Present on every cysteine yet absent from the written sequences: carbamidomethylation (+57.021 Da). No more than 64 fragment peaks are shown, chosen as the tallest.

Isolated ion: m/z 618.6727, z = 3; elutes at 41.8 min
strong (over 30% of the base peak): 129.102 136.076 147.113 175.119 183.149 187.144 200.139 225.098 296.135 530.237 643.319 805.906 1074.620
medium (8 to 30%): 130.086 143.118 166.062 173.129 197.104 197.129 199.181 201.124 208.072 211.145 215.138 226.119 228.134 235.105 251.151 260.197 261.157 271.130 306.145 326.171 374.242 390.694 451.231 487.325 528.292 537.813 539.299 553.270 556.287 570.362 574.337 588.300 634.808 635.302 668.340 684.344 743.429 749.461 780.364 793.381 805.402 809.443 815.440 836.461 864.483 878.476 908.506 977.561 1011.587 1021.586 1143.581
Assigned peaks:
225.098 b2
129.102 y1-H2O
1074.620 y9
643.319 b6
530.237 b5
147.113 y1
296.135 b3
136.076 Y immonium
200.139 int(LN-CO)
183.149 int(PL-CO)
864.483 y7
634.808 b11^2
487.325 y4
228.134 int(LN)
553.270 b10^2
326.171 int(PLD)
130.086 y1-NH3
977.561 y8
537.813 y9^2
306.145 int(AYA)
197.104 a2
374.242 y3
260.197 y2
251.151 int(IH)
815.440 y14^2
684.344 b12^2
211.145 int(PL)
390.694 b7^2
749.461 y6
588.300 int(PLDYV)
Rank 1: SHAYAIHPLDYVLNLK
Match probability: 99%
Other possibilities: none
Modified residues: none; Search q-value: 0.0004; Protein: 2'-5'-oligoadenylate synthase-like protein 1 (Oasl1, Q8VI94); Organism: Mus musculus; Order not fixed by the main ion series: S1-H2, Y4-A5

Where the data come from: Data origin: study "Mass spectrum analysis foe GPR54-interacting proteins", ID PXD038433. organism=Mus musculus. Experimental condition: strain: RAW264.7; material: macrophage cell line whole-cell lysate; time: 20 minutes; extract: anti-Gpr54 immunoprecipitation, on-bead tryptic digest. Enzyme: trypsin. Instrument: Q Exactive; fragmentation: HCD.